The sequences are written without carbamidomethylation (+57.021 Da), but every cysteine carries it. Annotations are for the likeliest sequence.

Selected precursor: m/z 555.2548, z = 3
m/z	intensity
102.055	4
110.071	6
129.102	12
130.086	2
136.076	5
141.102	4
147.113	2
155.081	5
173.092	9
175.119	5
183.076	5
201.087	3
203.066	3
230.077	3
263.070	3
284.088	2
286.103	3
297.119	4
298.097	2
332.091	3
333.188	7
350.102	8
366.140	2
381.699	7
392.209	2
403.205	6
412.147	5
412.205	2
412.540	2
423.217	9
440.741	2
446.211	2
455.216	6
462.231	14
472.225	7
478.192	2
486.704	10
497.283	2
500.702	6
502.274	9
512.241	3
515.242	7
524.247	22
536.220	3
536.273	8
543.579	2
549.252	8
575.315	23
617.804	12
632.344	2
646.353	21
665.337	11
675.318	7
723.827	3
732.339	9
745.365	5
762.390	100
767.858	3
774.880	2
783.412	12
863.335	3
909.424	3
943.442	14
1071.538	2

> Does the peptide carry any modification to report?
Nope.

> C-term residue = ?
R (arginine).

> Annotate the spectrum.
175.119 -> y1 +R | 333.188 -> y3 +AS | 462.231 -> y4 +E | 575.315 -> y5 +L | 646.353 -> y6 +A | 783.412 -> y7 +H | 392.209 -> y7^2 | 943.442 -> y8 +C | 472.225 -> y8^2 | 1071.538 -> y9 +K | 536.273 -> y9^2 | 617.804 -> y10^2 +Y | 675.318 -> y11^2 +D | 732.339 -> y12^2 +N | 767.858 -> y13^2 +A | 512.241 -> y13^3 | 201.087 -> b2 +EA | 723.827 -> y12-NH3^2 | 183.076 -> b2-H2O | 297.119 -> b3-H2O | 412.147 -> b4-H2O | 863.335 -> b7-H2O | 500.702 -> b8-H2O^2 | 536.220 -> b9-H2O^2 | 102.055 -> a1 | 173.092 -> a2 | 549.252 -> precursor-H2O^3 | 230.077 -> internal-ND | 298.097 -> internal-CH | 110.071 -> Imm-H | 136.076 -> Imm-Y

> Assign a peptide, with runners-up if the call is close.
1. EANDYKCHALEASR - 99%